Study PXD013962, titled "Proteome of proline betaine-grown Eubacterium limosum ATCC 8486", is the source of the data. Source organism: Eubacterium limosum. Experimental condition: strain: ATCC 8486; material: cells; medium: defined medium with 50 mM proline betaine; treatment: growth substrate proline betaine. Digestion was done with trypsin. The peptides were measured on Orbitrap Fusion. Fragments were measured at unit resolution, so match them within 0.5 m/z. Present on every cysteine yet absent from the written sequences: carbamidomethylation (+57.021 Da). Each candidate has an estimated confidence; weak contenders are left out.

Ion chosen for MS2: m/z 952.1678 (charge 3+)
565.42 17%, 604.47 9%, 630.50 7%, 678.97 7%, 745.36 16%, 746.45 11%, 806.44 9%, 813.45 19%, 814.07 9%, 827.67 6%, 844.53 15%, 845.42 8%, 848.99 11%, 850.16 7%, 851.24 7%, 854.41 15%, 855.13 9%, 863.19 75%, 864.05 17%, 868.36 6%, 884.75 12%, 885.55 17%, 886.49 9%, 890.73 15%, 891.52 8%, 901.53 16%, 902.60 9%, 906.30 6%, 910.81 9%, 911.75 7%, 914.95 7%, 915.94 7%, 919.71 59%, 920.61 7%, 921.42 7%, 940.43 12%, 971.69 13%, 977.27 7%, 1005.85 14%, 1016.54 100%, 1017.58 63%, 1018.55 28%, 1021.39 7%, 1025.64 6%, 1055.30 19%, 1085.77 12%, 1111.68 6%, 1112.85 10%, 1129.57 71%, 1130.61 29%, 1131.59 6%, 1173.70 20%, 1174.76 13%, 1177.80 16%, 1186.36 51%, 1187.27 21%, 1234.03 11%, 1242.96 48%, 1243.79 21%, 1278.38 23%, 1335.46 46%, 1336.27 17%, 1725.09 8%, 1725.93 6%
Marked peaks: y5 630.50 | y6 +D 745.36 | y7 +V 844.53 | y8 +G 901.53 | y9 +D 1016.54 | y10 +I 1129.57 | y10 2+ 565.42 | y12 2+ +KV 678.97 | y16 2+ 914.95 | y17 2+ +L 971.69 | y18 2+ +V 1021.39 | y19 2+ +E 1085.77 | y21 2+ +NS 1186.36 | y22 2+ +L 1242.96 | y23 2+ +A 1278.38 | y24 2+ +N 1335.46 | y24 3+ 890.73 | b8 813.45 | b10 +VL 1025.64 | b16 1725.09 | b16 2+ 863.19 | b17 2+ +I 919.71 | b18 2+ +D 977.27 | b19 2+ +G 1005.85 | b20 2+ +V 1055.30 | b21 2+ +D 1112.85 | y10-H2O 1111.68 | y7 iso1 845.42 | y8 iso1 902.60 | y9 iso1 1017.58 | y10 iso1 1130.61 | b16 iso1 1725.93
Peptide: ALNALNSEVLEDLDKVIDGVDLDNIR with an M+1 precursor
Reliability: 0.90
Modifications: none | Matched intensity: 69%